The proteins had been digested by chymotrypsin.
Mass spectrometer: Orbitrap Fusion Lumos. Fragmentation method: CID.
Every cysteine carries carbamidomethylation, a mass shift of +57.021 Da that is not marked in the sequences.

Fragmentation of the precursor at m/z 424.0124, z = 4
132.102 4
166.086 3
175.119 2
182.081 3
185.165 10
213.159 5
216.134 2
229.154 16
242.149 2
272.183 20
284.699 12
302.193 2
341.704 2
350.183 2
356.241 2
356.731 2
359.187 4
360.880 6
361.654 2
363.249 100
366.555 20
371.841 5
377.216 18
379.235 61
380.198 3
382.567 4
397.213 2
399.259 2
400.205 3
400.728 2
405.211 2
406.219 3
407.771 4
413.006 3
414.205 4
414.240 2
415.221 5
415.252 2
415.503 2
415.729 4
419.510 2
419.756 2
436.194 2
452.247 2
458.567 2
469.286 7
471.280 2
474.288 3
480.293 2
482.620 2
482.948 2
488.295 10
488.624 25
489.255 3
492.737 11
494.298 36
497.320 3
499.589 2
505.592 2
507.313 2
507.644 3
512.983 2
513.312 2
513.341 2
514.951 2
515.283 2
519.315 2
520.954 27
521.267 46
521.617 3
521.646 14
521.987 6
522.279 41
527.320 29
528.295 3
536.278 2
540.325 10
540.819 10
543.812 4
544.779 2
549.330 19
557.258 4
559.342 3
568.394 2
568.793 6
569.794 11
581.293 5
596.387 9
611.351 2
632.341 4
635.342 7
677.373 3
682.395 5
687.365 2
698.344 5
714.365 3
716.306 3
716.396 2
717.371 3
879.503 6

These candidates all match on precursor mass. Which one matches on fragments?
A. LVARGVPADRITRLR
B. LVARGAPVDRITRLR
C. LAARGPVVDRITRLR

It is A, LVARGVPADRITRLR. A count of matched b and y ions gives 12 for A, 9 for B and 6 for C.

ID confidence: 99%
Fragment assignments: {"175.12": "y1", "407.77": "y6^2", "272.18": "y6^3", "549.33": "y9^2", "366.56": "y9^3", "494.30": "y13^3", "527.32": "y14^3", "213.16": "b2", "497.32": "b5", "596.39": "b6", "879.50": "b9", "469.29": "b13^3", "399.26": "y6-NH3^2", "540.33": "y9-H2O^2", "540.82": "y9-NH3^2", "480.29": "b5-NH3", "185.17": "a2", "568.39": "a6", "419.51": "precursor-H2O^4", "419.76": "precursor-NH3^4"}